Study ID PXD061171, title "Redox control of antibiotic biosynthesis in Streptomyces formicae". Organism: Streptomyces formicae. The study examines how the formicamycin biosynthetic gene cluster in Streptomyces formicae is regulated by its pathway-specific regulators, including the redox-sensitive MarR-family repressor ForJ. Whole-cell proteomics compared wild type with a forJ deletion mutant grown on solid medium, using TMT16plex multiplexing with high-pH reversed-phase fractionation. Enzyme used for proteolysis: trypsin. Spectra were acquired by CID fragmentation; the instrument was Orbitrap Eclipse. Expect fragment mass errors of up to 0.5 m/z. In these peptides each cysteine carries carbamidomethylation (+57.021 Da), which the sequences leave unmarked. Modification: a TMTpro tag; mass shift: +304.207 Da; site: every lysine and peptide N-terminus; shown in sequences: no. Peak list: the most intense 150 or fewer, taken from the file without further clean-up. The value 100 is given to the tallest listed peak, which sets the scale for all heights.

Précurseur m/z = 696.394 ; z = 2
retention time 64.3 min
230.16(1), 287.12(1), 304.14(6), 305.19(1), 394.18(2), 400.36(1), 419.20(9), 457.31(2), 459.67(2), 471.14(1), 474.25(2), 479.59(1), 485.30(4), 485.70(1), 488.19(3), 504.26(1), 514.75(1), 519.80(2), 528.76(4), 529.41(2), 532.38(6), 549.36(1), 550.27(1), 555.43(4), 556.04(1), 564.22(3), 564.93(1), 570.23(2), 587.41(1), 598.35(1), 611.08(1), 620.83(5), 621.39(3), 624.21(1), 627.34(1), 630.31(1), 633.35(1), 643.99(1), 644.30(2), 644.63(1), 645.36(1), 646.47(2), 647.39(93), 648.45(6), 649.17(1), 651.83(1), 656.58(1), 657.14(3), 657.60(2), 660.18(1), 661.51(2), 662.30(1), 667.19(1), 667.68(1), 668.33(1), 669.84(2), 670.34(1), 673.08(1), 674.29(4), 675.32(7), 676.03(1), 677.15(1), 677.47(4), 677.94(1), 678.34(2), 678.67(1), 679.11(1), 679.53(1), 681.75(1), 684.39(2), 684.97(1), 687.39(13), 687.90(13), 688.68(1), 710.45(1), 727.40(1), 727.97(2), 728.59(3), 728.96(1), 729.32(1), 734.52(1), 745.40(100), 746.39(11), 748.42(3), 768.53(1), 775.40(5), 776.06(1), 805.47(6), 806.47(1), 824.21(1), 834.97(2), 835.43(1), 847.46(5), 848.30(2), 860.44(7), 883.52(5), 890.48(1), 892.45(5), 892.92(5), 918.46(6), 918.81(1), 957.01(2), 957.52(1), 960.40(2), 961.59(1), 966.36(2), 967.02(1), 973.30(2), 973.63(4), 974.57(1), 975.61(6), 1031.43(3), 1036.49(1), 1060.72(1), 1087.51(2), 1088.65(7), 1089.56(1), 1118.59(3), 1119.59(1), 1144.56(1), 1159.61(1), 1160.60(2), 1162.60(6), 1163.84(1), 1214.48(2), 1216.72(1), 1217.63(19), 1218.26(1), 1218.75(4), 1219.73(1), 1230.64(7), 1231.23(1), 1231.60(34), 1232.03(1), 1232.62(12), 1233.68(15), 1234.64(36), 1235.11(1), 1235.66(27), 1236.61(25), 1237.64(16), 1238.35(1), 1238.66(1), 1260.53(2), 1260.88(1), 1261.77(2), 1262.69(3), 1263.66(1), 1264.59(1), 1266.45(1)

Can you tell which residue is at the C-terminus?
R, arginine.

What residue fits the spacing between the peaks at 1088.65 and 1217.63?
The observed gap, 128.98, agrees with the residue mass of glutamate (E), 129.04.

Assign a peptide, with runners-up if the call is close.
NIDTGLGLER
How sure: 0.99

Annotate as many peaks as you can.
304.14 = y2; 419.20 = b1; 474.25 = y4; 532.38 = b2; 644.30 = y6; 647.39 = b3; 648.45 = b3 M+1; 687.39 = precursor-18^2; 745.40 = y7; 746.39 = y7 M+1; 748.42 = b4; 805.47 = b5; 806.47 = b5 M+1; 860.44 = y8; 918.46 = b6; 973.63 = y9; 974.57 = y9 M+1; 975.61 = b7; 1088.65 = b8; 1089.56 = b8 M+1; 1217.63 = b9

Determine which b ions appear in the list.
b1, b2, b3, b4, b5, b6, b7, b8 and b9.

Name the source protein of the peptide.
Alanine--tRNA ligase (alaS, A0A291Q3J4), residues 227 to 236.